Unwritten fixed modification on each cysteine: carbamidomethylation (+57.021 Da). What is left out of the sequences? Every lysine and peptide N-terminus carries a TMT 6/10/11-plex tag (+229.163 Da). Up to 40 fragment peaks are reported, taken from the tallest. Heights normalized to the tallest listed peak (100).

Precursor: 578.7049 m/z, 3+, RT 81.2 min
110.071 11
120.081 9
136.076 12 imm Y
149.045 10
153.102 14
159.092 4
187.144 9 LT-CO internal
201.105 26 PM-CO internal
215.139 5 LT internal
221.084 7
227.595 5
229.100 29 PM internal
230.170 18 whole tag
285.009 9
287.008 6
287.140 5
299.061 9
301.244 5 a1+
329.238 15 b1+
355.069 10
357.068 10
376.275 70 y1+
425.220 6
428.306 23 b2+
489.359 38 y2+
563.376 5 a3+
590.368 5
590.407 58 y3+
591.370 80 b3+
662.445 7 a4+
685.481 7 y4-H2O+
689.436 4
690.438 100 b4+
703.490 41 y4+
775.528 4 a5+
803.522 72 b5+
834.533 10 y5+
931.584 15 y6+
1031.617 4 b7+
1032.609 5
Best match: VVYVLPMLTIK, probability 99%
PTMs: only the fixed ones; Calculated monoisotopic mass: 1733.0931 Da; Precursor error: -0.1 ppm; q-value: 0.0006; Source protein: Leucine--tRNA ligase, cytoplasmic (Lars1, Q8BMJ2); Protein positions: 373-383; Taxon: Mus musculus

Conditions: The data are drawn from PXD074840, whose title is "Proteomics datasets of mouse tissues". Species: Mus musculus. Sample details: strain: C57BL/6N; sex: male and female mixed in TMT set. Protein digestion was performed with trypsin. Tandem mass spectra were obtained on Orbitrap Exploris 240 by means of HCD fragmentation.